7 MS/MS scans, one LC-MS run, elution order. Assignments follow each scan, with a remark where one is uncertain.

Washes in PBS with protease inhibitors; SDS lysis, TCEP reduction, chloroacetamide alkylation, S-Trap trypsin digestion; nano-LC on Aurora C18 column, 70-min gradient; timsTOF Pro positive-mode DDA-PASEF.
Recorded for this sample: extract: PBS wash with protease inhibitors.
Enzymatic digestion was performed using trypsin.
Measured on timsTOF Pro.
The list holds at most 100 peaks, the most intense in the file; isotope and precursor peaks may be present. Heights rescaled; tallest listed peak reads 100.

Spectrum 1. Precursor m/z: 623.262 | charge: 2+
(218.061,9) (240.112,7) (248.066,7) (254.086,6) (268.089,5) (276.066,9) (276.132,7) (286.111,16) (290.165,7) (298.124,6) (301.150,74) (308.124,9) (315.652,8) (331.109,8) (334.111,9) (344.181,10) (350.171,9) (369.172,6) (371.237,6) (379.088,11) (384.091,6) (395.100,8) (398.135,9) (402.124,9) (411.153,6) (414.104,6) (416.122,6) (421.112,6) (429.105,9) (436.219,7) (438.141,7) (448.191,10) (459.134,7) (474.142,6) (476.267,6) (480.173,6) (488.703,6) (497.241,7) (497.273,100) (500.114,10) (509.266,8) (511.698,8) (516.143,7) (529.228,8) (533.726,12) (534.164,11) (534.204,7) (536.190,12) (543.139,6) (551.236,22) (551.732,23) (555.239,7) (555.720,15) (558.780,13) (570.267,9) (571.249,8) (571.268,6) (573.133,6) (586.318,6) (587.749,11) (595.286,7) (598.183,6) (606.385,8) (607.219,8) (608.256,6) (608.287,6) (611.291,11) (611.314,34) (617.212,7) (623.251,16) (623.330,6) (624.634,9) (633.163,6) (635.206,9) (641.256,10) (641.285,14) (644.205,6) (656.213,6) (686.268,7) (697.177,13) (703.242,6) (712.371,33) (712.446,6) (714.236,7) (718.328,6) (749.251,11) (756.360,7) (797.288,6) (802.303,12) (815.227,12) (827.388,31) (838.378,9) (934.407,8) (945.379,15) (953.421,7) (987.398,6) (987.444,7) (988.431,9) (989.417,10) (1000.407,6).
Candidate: GSNC(+57.02)DTNPVN(-17.03)GK
Probability: 65%
Runners-up: something unlisted, 35%
What each peak is: y_5+ 497.273, y_3+ 301.150, y_6+ 611.314, y_7+ 712.371, y_8+ 827.388, y_10++ 551.236, b_9+ 945.379, b_7+ 749.251, b_5+ 534.164, b_6+ 635.206, a_6+ 607.219, b_5-H2O+ 516.143

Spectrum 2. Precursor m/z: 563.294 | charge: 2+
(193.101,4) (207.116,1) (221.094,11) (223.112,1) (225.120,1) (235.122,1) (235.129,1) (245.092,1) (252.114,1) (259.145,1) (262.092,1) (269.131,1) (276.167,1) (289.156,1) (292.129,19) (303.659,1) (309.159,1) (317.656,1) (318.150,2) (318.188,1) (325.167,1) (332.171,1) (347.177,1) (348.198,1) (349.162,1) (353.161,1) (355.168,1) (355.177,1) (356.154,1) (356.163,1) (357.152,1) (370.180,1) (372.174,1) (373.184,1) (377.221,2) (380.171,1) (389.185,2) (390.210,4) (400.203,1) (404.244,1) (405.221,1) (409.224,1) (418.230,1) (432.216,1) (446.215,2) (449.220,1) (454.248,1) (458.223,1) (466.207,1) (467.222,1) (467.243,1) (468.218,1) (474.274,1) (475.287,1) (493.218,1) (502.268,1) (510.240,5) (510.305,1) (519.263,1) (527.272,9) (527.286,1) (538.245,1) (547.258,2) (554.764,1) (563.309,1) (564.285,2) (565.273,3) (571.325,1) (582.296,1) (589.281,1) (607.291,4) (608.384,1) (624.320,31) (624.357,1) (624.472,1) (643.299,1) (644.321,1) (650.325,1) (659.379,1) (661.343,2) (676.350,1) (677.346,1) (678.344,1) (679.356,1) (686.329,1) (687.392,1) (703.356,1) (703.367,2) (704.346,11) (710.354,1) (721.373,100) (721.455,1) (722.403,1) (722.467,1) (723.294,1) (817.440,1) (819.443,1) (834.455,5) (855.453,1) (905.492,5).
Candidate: GYALPPHNSR(+14.02)
Probability: 85%
Runners-up: something unlisted, 15%
Residues whose order the peaks leave open: G1-Y2, S9-R10
What each peak is: y_6+ 721.373, y_5+ 624.320, b_3+ 292.129, y_6-NH3+ 704.346, b_2+ 221.094, y_4+ 527.272, y_7+ 834.455, y_8+ 905.492, y_4-NH3+ 510.240, y_3+ 390.210, a_2+ 193.101, y_5-NH3+ 607.291, y_6-H2O+ 703.367, internal PPHN 446.215, a_5+ 474.274, internal PPH 332.171, y_3-NH3+ 373.184, b_5+ 502.268, y_7-NH3+ 817.440, y_2+ 276.167, y_2-NH3+ 259.145, internal PHN 349.162, y_7-NH3++ 409.224, y_5-H2O++ 303.659

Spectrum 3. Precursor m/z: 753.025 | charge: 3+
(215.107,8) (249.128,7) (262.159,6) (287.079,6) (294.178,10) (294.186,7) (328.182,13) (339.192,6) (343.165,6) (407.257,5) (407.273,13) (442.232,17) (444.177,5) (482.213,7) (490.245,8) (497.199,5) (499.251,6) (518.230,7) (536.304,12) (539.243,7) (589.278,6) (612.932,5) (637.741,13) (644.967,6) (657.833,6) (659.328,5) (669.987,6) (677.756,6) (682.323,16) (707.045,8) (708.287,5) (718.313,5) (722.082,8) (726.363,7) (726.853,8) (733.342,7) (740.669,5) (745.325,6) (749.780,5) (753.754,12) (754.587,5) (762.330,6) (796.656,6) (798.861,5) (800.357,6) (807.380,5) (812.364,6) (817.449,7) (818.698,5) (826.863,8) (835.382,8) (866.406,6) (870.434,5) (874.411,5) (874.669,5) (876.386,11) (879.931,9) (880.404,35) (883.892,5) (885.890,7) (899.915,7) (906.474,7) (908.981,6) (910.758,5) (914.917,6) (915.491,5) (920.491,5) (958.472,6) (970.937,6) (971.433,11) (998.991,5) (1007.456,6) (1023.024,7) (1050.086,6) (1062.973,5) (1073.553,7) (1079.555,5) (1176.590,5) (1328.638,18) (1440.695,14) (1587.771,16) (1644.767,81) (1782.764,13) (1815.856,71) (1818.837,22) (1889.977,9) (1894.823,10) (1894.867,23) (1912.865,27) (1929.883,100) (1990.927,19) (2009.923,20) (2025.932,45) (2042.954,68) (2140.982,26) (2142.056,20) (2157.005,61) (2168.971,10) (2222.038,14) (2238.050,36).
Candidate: unknown

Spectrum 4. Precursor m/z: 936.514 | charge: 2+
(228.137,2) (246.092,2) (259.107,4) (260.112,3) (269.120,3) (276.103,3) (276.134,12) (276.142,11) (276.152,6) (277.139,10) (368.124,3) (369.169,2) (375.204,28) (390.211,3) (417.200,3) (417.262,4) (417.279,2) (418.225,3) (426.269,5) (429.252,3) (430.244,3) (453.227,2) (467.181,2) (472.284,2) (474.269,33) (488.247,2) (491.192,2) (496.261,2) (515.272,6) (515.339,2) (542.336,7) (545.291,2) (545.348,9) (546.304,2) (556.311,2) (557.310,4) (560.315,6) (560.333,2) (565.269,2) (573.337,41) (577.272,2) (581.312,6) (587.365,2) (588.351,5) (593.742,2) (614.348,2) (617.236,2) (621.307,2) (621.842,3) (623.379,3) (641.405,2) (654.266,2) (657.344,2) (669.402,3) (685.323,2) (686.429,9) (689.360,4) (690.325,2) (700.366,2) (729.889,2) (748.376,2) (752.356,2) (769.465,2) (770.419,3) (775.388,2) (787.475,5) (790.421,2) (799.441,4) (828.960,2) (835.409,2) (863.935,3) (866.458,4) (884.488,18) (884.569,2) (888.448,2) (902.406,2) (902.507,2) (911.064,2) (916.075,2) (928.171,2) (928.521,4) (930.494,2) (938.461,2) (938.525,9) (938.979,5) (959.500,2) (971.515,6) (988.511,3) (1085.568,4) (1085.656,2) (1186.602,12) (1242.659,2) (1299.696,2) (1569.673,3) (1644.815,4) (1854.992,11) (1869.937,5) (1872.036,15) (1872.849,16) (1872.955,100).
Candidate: FQVVVLTNTPLEDQLR
Probability: 90%
Specificity: one end was not made by the enzyme
Residues whose order the peaks leave open: F1-Q2, T9-R16
What each peak is: b_5+ 573.337, b_4+ 474.269, b_3+ 375.204, b_8-NH3+ 884.488, parent+ 1872.036, y_10+ 1186.602, b_2+ 276.134, b_6+ 686.429, a_5+ 545.348, y_8+ 971.515, b_7+ 787.475, internal QVVV 426.269, b_2-NH3+ 259.107, y_9+ 1085.568, b_6-NH3+ 669.402, b_5-NH3+ 556.311, b_7-H2O+ 769.465, y_11+ 1299.696

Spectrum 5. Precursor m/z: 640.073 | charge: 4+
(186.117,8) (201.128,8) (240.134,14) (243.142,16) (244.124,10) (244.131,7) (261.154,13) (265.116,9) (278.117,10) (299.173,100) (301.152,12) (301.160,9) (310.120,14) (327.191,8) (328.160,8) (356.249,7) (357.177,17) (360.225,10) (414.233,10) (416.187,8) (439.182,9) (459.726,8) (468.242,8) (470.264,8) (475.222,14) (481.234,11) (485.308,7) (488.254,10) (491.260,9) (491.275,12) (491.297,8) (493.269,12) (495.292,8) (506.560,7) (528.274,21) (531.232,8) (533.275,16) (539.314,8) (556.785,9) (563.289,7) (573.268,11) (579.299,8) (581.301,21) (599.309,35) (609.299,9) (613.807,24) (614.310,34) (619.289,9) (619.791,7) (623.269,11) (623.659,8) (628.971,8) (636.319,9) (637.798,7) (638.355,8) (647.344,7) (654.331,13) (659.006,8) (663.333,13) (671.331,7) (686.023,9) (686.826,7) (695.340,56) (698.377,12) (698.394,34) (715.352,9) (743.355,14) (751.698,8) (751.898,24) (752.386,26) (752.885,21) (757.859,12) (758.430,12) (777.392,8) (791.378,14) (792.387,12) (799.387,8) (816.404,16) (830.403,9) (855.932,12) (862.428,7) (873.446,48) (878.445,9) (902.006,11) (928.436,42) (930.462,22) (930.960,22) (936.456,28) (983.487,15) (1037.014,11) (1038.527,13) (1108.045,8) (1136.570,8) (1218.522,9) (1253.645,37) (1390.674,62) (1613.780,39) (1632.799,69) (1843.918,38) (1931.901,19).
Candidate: NALVSNVN(+0.98)IELYNALHYHMVNK
Probability: 90%
Residues whose order the peaks leave open: N1-L3, V4-S5, N8-I9, E10-L11, A14-L15, Y17-H18, N21-K22
What each peak is: b_3+ 299.173, y_11++ 695.340, y_7+ 928.436, y_13-H2O+ 1613.780, b_6+ 599.309, y_10++ iso1 614.310, y_10++ 613.807, y_15++ 930.462, y_15++ iso1 930.960, b_6-H2O+ 581.301, y_13++ 816.404, y_12-NH3++ 743.355, y_6+ 791.378, y_2+ 261.154, b_10-NH3+ 1038.527, b_7+ 698.377, y_6+ iso1 792.387, internal VSN 301.152, y_17++ 1037.014, internal LVSN 414.233, y_3+ 360.225, y_4+ 491.260, y_9++ 556.785, b_5-NH3+ 468.242, y_2-NH3+ 244.131, y_11-NH3++ 686.826

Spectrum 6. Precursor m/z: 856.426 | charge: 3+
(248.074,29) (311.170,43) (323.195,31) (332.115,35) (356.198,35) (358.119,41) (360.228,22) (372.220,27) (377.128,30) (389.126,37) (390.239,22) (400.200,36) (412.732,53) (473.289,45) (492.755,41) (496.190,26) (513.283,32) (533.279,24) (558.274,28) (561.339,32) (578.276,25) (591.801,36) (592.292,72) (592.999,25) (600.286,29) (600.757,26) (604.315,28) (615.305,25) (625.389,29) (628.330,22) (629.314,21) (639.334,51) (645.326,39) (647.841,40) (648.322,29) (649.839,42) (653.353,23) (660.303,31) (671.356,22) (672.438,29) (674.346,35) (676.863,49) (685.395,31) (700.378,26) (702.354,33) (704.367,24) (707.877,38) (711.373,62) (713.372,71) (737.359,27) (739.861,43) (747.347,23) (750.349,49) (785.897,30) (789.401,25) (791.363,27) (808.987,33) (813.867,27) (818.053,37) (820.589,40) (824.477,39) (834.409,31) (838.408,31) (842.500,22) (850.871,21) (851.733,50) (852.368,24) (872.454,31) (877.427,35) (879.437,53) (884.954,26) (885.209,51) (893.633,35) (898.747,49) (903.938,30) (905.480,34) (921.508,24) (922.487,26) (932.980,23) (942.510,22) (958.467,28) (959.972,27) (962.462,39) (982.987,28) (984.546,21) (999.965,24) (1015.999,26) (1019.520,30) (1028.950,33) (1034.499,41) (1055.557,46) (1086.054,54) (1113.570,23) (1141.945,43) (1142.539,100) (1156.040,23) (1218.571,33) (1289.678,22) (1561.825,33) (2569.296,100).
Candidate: RSPQELLC(+57.02)GASLISDEWILTAAH
Probability: 25%
Runners-up: something unlisted, 75%
What each peak is: y_10+ 1142.539, b_13++ 713.372, b_6+ 711.373, b_7++ 412.732, b_8++ 492.755, b_12-H2O++ 647.841, b_7+ 824.477, b_6++ 356.198, b_18-H2O++ 1019.520, b_11++ 600.286, b_12-NH3++ 648.322, y_8-H2O+ 922.487, b_13-H2O++ 704.367, y_11++ 628.330

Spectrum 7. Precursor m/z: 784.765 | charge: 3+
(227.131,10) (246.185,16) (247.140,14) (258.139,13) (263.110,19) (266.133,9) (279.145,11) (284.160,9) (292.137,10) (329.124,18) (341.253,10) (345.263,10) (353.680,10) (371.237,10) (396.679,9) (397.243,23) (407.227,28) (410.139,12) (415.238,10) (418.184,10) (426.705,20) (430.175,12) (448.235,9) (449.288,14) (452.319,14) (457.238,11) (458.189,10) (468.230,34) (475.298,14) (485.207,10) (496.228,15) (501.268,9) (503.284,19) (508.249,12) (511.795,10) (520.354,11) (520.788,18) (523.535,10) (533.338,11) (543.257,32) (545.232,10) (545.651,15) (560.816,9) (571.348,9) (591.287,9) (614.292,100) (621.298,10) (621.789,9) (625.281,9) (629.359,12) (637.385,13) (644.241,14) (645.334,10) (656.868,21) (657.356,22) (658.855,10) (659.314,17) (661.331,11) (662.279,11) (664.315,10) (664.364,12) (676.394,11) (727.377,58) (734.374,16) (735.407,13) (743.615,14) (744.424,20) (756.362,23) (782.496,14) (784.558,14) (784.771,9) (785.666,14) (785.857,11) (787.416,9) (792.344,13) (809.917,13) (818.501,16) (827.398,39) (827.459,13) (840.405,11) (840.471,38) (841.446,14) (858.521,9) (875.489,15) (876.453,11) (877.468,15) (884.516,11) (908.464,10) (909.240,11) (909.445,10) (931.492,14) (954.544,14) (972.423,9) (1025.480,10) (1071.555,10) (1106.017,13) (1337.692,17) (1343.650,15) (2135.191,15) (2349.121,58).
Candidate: (+27.99)-HYTLALLLSPFSYTTTAVVVK
Probability: 90%
Residues whose order the peaks leave open: H1-Y2, L8-S9, P10-Y13, T14-V19, V20-K21
What each peak is: b_5+ 614.292, b_6+ 727.377, b_7+ 840.471, b_4+ 543.257, y_12++ 656.868, b_9++ 520.788, b_2+ 329.124, y_2+ 246.185, y_8+ 818.501, b_3+ 430.175, b_9-H2O++ 511.795, parent+++ 784.771